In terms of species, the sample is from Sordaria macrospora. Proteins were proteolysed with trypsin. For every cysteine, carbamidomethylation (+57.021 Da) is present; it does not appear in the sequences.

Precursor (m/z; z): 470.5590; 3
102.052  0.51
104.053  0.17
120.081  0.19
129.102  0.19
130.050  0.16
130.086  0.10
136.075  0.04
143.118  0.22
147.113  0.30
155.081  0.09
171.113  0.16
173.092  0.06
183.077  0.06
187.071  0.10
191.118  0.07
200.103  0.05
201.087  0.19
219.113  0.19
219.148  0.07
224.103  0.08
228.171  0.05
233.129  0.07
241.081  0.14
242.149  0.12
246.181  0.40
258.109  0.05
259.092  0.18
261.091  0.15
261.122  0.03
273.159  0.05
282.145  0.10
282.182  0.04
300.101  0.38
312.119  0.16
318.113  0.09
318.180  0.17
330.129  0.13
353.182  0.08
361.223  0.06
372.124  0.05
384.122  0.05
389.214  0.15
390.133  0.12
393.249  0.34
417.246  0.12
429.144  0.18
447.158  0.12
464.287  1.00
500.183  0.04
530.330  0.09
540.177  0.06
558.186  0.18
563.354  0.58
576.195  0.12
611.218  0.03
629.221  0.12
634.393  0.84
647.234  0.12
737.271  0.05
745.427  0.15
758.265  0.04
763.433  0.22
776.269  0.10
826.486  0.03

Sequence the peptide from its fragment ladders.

The precursor at m/z 470.5590 with charge 3+ has a neutral mass of 1408.655 Da.

y fragments, read from the C-terminus, starting with one water and one proton (19.018):
y1 147.113: +128.095 = K
y2 246.181: +99.068 = V
y3 393.249: +147.068 = F
y4 464.287: +71.038 = A
y5 563.354: +99.067 = V
y6 634.393: +71.039 = A
y7 763.433: +129.040 = E
From the final y ion to the full peptide (MH+): 646.23 = unidentified residues

b ions, from the N-terminus, starting at a proton (1.007):
b? 187.071: +186.064 = a gap that could be W, or A + D, or E + G
b? 318.113: +131.042 = M
b? 447.158: +129.045 = E
b? 576.195: +129.037 = E
b? 647.234: +71.039 = A
b? 776.269: +129.035 = E

Reading, N- to C-terminus: <186.064>MEEAEAVAFVK (unresolved stretches are given as masses).

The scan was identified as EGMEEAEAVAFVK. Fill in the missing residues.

EG accounts for the 186.064 gap (calc. 186.064).
The peptide's calculated mass is 1408.654 Da.

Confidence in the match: 99%
Assigned peaks:
mz,ion
147.113,y1
246.181,y2
393.249,y3
464.287,y4
563.354,y5
282.182,y5++
634.393,y6
763.433,y7
187.071,b2
318.113,b3
447.158,b4
576.195,b5
647.234,b6
776.269,b7
129.102,y1-H2O
130.086,y1-NH3
228.171,y2-H2O
745.427,y7-H2O
300.101,b3-H2O
429.144,b4-H2O
558.186,b5-H2O
629.221,b6-H2O
758.265,b7-H2O
143.118,AV-CO internal
171.113,AV internal
173.092,EA-CO internal
183.077,EA-H2O internal
191.118,AF-CO internal
201.087,EA internal
219.113,AF internal
241.081,EE-H2O internal
242.149,AVA internal
259.092,EE internal
261.091,ME internal
312.119,EEA-H2O internal
318.180,VAF internal
330.129,EEA internal
372.124,MEE-H2O internal
390.133,MEE internal
104.053,imm(M)
120.081,imm(F)